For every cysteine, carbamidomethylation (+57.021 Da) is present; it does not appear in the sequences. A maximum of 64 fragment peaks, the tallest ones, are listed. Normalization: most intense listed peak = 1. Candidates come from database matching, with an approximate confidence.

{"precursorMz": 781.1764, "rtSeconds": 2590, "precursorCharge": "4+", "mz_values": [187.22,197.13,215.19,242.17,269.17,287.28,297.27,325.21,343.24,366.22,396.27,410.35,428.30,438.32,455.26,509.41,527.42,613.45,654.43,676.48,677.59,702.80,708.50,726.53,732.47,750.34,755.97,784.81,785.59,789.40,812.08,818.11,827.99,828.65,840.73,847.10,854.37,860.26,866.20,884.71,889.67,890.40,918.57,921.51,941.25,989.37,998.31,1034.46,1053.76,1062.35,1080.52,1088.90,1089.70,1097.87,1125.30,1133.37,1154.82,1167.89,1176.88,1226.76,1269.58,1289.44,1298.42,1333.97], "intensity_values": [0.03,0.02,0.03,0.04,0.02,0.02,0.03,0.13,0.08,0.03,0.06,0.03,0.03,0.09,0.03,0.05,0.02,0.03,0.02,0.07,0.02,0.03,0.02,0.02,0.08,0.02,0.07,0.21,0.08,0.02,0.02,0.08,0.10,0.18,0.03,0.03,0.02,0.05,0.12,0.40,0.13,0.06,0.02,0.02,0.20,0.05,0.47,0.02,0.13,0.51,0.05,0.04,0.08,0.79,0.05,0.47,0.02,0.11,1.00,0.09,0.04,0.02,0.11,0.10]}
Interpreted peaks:
mz,ion
613.45,y(10)²⁺
827.99,y(14)²⁺
884.71,y(15)²⁺ +I
941.25,y(16)²⁺ +L
998.31,y(17)²⁺ +N
1062.35,y(18)²⁺ +Q
1097.87,y(19)²⁺ +A
1133.37,y(20)²⁺ +A
1176.88,y(21)²⁺ +S
1269.58,y(23)²⁺ +SV
1298.42,y(24)²⁺ +G
866.20,y(24)³⁺
1333.97,y(25)²⁺ +A
889.67,y(25)³⁺
242.17,b(3) +GAL
343.24,b(4) +T
527.42,b(6) +IA
828.65,b(18)²⁺
1167.89,y(21)-H2O²⁺
325.21,b(4)-H2O
438.32,b(5)-H2O
509.41,b(6)-H2O
784.81,y(21)³⁺ or y(13)²⁺
Matches:
#1 GALTIAGSVSAAQNLISTLKAETSLYETRR | 99%
Formula: C134H229N39O46; Monoisotopic mass: 3120.6779 Da; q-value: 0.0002; Neutral mass: 3120.676 Da; Order not shown by the fragments: G1-L3, S8-V9, S17-T18, L19-K20, A21-R30

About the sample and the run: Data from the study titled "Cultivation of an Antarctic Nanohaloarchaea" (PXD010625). Conditions of this sample: run type: fraction series; organism: Candidatus Nanohaloarchaeum antarcticus with Halorubrum lacusprofundi (enrichment co-culture); material: cells (whole cell protein extract); extract: SDS-PAGE gel slice, in-gel trypsin digest; fraction: gel slice below 52 kDa. Cleavage enzyme: trypsin. The spectra were recorded on Orbitrap Fusion Lumos. Fragment masses are of low resolution, good to about 0.5 m/z.